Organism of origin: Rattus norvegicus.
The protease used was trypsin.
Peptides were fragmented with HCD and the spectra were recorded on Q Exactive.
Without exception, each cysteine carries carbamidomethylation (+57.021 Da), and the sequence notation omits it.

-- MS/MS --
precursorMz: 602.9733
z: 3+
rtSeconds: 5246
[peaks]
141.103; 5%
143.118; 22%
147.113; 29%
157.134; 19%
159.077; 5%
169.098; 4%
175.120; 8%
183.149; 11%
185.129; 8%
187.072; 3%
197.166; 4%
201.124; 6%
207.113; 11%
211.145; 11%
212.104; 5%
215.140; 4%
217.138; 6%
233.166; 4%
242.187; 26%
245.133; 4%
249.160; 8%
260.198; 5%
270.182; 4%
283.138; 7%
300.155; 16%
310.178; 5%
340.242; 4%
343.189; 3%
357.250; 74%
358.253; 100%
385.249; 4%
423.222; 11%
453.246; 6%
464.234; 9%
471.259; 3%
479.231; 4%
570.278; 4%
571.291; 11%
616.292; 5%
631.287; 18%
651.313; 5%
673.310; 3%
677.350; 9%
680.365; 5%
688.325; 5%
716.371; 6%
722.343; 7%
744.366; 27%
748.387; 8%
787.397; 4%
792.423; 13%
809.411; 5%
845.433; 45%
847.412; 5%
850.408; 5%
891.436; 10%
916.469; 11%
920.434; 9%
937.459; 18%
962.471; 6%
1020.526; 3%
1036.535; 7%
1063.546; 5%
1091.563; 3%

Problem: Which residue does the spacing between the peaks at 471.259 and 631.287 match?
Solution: Here the gap is 160.028, a match for cysteine (C) with carbamidomethylation with its residue mass of 160.031.

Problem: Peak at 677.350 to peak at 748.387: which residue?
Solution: The residue matching the gap of 71.037 is alanine (A), residue mass 71.037.

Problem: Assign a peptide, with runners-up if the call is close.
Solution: KLGGN(deam)CIFAPANVTSEK (95%)

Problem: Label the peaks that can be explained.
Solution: 141.103 is b3-H2O(2+); 147.113 is y1; 242.187 is b2; 283.138 is internal-PAN; 423.222 is y8(2+); 453.246 is b5-H2O; 464.234 is y4; 471.259 is b5; 631.287 is b6; 677.350 is y6; 716.371 is a7; 744.366 is b7; 748.387 is y7; 845.433 is y8; 891.436 is b8; 916.469 is y9; 962.471 is b9; 1063.546 is y10

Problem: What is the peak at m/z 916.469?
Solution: It is y9 at m/z 916.469: the last 9 residues (APANVTSEK), charge 1+.

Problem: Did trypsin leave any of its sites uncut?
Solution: 1, located after K1.

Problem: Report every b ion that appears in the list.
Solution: b2, b5, b6, b7, b8 and b9.